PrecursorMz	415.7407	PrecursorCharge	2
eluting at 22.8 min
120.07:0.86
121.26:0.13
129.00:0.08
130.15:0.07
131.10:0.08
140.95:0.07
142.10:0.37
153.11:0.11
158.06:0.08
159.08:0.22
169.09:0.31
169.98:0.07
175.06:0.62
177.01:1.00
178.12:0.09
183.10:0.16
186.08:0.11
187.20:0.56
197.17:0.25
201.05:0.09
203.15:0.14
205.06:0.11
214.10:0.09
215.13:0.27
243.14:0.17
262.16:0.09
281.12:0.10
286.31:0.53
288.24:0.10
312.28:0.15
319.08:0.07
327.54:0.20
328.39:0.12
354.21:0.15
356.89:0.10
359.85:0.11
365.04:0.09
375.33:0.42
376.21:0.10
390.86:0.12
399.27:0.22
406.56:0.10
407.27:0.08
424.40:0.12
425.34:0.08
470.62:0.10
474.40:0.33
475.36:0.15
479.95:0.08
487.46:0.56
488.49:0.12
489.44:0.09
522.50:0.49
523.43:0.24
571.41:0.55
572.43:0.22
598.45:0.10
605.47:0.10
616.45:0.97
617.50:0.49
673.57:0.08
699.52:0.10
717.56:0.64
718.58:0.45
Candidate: TGTPVISR
Assignment confidence: fairly high, 95%
Next best: none
Modifications: none | Formula: C35H63N11O12 | Theoretical neutral mass: 829.4658 Da | Precursor mass error: +1.3 ppm | Explained intensity: 21% | Cleavages seen: 6 of 7 | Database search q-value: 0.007 | Protein match: Signal recognition particle receptor FtsY (ftsY, A0AAX3W9C2) | Protein's organism: Methylorubrum extorquens | Measured neutral mass: 829.467 Da | Order not shown by the fragments: T1-G2
Labelled peaks: 175.06: y(1), 262.16: y(2), 375.33: y(3), 474.40: y(4), 571.41: y(5), 286.31: y(5)^2, 159.08: b(2), 131.10: a(2), 376.21: y(3) isotope, 572.43: y(5) isotope

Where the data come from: The biological source of the sample is Methylorubrum extorquens PA1. Sample details: strain: PA1; material: bacterial cells. Enzyme: trypsin. Acquisition details: instrument Orbitrap Fusion, fragmentation HCD. The fragment scans are low resolution (about ±0.5 m/z).